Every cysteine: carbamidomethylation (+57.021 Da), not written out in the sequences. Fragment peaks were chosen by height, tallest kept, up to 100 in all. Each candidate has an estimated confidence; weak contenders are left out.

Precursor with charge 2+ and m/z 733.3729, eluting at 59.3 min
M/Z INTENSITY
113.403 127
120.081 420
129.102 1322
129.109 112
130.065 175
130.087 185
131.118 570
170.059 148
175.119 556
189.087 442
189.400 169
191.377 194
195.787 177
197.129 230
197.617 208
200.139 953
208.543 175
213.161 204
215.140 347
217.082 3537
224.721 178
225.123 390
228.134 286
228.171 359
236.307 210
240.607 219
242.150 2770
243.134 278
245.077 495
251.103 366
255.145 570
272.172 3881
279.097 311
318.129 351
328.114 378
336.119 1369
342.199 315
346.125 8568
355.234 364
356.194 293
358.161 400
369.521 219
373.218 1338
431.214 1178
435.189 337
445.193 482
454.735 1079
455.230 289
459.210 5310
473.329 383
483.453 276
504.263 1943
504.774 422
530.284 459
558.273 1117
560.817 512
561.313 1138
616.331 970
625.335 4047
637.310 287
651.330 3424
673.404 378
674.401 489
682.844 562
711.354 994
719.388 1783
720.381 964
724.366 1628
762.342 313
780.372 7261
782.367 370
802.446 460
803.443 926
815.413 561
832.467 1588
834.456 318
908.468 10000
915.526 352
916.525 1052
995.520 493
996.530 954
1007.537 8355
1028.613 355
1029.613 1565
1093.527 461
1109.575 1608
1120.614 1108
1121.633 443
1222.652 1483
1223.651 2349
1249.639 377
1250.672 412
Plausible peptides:
- TDEIVKEFMTPR [confident, 99%]
Chemical formula: C64H104N16O21S
Bonds covered: 11 of 11
Organism: Homo sapiens
Measured neutral mass: 1464.731 Da
Order not shown by the fragments: none
Peak labels: y1 at 175.119 | y2 at 272.172 | y3 at 373.218 | y4 at 504.263 | y5 at 651.330 | y6 at 780.372 | y7 at 908.468 | y7^2 at 454.735 | y8 at 1007.537 | y9 at 1120.614 | y9^2 at 560.817 | y10^2 at 625.335 | y11^2 at 682.844 | b2 at 217.082 | b3 at 346.125 | b4 at 459.210 | b5 at 558.273 | b7 at 815.413 | b9 at 1093.527 | y2-17 at 255.145 | y3-17 at 356.194 | y10-18^2 at 616.331 | b3-18 at 328.114 | b11-18^2 at 637.310 | a2 at 189.087 | a3 at 318.129 | a4 at 431.214 | a5 at 530.284 | p-18^2 at 724.366 | internal-IV at 213.161 | internal-EI-28 at 215.140 | internal-EI-18 at 225.123 | internal-VK at 228.171 | internal-EI at 243.134 | internal-DE at 245.077 | internal-DEI at 358.161 | immonium F at 120.081

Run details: The specimen is from Homo sapiens. Precursor fragmentation: HCD.